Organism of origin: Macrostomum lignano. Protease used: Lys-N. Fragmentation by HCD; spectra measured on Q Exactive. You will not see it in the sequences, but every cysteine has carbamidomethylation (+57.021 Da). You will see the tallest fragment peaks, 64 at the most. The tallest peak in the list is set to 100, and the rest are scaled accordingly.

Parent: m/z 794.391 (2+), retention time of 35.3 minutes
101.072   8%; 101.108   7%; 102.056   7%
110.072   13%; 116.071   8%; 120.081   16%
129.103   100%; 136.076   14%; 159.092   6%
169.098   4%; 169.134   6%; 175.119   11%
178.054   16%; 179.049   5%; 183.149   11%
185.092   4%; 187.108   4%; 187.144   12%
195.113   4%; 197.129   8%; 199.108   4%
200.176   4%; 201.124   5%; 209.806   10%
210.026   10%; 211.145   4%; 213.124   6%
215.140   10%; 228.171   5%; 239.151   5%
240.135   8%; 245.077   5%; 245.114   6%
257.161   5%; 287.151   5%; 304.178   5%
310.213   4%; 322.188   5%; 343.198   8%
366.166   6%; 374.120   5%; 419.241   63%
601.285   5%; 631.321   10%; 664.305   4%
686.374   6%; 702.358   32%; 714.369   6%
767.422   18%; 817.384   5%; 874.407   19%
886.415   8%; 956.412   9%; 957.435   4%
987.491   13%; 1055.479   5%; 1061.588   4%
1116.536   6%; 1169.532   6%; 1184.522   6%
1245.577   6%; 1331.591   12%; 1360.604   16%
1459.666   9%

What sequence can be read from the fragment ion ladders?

In neutral form, the 2+ precursor at m/z 794.391 has a mass of 1586.767 Da.

y ladder from the C-terminus, baseline water + proton = 19.018:
y1 116.071: +97.053 = P
y3 419.241: +303.170 = possibly F + R (order not shown)
y5 631.321: +212.080 = possibly D + P (order not shown)
y6 702.358: +71.037 = A
y7 817.384: +115.026 = D
y8 874.407: +57.023 = G
y9 987.491: +113.084 = L/I
y10 1116.536: +129.045 = E
y11 1245.577: +129.041 = E
y12 1360.604: +115.027 = D
y13 1459.666: +99.062 = V
From the final y ion to the whole peptide (MH+): 128.11 = K

b-ion ladder, read starting at the N-terminus, from a single proton (1.007):
b2 228.171: +227.164 = possibly K + V (order not shown)
b3 343.198: +115.027 = D
b5 601.285: +258.087 = a mass that would fit E + E
b6 714.369: +113.084 = L/I
b8 886.415: +172.046 = possibly D + G (order not shown)
b(n) 1169.532: +283.117 = possibly P + W (order not shown)
Subtract the last b ion from the whole peptide (MH+, less water): 400.23 = a gap, left open

Result: KVDEELGDA{212.080}{303.170}P, incomplete where a mass is shown. Any L could be I.

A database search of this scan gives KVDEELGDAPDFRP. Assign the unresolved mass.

PD accounts for the 212.080 gap (calc. 212.080).
FR accounts for the 303.170 gap (calc. 303.170).
Peptide mass: 1586.758 Da (calculated).

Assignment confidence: 0.99
Explained peaks: 419.241 = y3; 702.358 = y6; 874.407 = y8; 1360.604 = y12; 120.081 = immonium F; 987.491 = y9; 631.321 = y5; 1459.666 = y13; 886.415 = b8; 116.071 = y1; 343.198 = b3; 101.108 = a1; 102.056 = immonium E; 1116.536 = y10; 1169.532 = b11; 1245.577 = y11; 686.374 = a6; 714.369 = b6; 374.120 = int(DEE); 601.285 = b5; 228.171 = b2; 817.384 = y7; 211.145 = b2-NH3; 200.176 = a2